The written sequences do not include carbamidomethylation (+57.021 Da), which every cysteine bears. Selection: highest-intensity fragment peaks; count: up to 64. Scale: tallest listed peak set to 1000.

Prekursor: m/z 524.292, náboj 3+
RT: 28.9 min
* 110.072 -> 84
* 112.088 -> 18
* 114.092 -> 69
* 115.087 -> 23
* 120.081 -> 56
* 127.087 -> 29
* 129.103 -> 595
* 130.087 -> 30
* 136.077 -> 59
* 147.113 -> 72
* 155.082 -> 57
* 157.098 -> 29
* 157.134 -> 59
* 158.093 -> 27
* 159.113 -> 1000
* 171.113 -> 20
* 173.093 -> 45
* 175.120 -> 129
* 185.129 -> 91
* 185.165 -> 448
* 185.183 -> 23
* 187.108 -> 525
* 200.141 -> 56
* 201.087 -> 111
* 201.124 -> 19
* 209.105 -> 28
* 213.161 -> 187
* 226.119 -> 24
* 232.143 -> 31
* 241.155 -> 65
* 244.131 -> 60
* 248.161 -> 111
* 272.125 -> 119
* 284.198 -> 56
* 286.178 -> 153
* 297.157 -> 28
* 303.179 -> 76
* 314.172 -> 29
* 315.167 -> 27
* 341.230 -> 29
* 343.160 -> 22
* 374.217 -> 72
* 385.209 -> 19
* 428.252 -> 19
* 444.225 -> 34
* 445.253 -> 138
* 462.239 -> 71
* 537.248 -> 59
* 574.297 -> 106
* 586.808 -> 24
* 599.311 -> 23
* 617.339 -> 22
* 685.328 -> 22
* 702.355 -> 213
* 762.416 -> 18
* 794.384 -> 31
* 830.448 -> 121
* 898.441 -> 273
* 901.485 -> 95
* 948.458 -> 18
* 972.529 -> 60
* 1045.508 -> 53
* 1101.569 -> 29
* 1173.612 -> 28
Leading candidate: SVVLAEAAKQEAAAGR (prob. 0.99)
PTMs: none
Matched intensity: 65%
Cleavages seen: 14 of 15
Observed mass: 1569.854 Da
Order not shown by the fragments: S1-V2
Explained peaks:
112.088 R-17 immonium
157.134 internal LA-28
158.093 y1-17
159.113 a2
173.093 internal AE-28
175.120 y1
185.129 internal LA
185.165 internal VL-28
187.108 b2
200.141 internal AK
201.087 internal AE
213.161 internal VL
232.143 y2
272.125 internal AEA
284.198 internal VLA
286.178 b3
303.179 y3
314.172 internal LAE
343.160 internal AEAA
374.217 y4
385.209 internal LAEA
445.253 y5
574.297 y6
586.808 y12^2
685.328 y7-17
702.355 y7
830.448 y8
901.485 y9
972.529 y10
1101.569 y11

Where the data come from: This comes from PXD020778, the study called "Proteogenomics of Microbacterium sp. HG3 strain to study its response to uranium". Sample organism: Microbacterium sp. Sample details: strain: HG3. Proteins were proteolysed with trypsin. The mass spectrometer used for acquisition was Q Exactive HF.